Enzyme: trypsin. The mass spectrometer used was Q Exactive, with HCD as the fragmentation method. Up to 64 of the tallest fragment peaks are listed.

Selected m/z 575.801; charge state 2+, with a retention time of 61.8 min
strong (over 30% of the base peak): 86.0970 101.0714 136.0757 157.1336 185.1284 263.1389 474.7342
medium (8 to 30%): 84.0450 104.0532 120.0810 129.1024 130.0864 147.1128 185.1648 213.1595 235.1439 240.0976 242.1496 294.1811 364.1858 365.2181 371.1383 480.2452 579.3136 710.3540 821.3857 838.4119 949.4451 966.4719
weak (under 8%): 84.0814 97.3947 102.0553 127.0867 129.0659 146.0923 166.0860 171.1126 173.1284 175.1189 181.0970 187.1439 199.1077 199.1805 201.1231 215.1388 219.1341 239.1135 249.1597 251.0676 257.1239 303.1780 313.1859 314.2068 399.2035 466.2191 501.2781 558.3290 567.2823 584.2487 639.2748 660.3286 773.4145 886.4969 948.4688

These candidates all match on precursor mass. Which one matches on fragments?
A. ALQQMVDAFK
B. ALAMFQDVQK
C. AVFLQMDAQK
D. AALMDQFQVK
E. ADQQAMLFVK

A (ALQQMVDAFK). b and y ions with a match: 10 for A, 3 for B, 2 for C, 1 for D and 1 for E.

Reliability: 0.99
Explained peaks: Imm-Q-NH3 = 84.0450, Imm-K-NH3 = 84.0814, Imm-L/I = 86.0970, Imm-Q = 101.0714, Imm-M = 104.0532, Imm-F = 120.0810, y1-H2O = 129.1024, y1-NH3 = 130.0864, y1 = 147.1128, a2 = 157.1336, b2 = 185.1284, int. LQ = 242.1496, int. QQ = 257.1239, y2 = 294.1811, b3 = 313.1859, y3 = 365.2181, y8-H2O++ = 474.7342, y4 = 480.2452, prec-NH3++ = 567.2823, y5 = 579.3136, y6 = 710.3540, y7-NH3 = 821.3857, y7 = 838.4119, y8-H2O = 948.4688, y8-NH3 = 949.4451, y8 = 966.4719